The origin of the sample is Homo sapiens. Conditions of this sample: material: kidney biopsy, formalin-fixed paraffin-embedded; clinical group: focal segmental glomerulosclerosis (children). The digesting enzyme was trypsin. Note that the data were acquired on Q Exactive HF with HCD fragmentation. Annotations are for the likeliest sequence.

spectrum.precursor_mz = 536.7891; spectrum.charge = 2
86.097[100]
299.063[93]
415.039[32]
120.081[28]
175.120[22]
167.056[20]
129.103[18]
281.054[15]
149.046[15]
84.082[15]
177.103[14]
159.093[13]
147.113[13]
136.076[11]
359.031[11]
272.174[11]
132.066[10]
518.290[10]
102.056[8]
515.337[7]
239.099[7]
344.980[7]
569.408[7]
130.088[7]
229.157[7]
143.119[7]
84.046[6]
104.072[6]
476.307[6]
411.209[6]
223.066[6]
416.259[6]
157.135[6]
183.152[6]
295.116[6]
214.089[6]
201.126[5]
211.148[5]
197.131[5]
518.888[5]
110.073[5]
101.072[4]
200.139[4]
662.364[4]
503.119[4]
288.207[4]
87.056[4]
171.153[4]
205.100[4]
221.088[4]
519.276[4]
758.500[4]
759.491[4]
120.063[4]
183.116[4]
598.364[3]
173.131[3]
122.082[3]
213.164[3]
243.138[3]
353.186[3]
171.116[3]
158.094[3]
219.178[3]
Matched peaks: y1 +R (175.120) | y3 +LQ (416.259) | y4 +V (515.337) | y5 +M[+15.9949] (662.364) | b3 +[-17.0265]-QLW (411.209) | y1-NH3 (158.094) | a1 (84.046) | a2 (197.131) | imm. L/I (86.097) | imm. Q (101.072) | imm. W (159.093)
Best hit: [-17.0265]-QLWM[+15.9949]VLQR
Certainty: secure
PTMs: cyclisation to pyroglutamate on the N-terminus and oxidation on M4
Molecular formula: C49H77N13O12S
Calculated mass: 1071.5535 Da
Intensity explained: 26%
Bonds covered: 4 of 7
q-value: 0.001
Species: Homo sapiens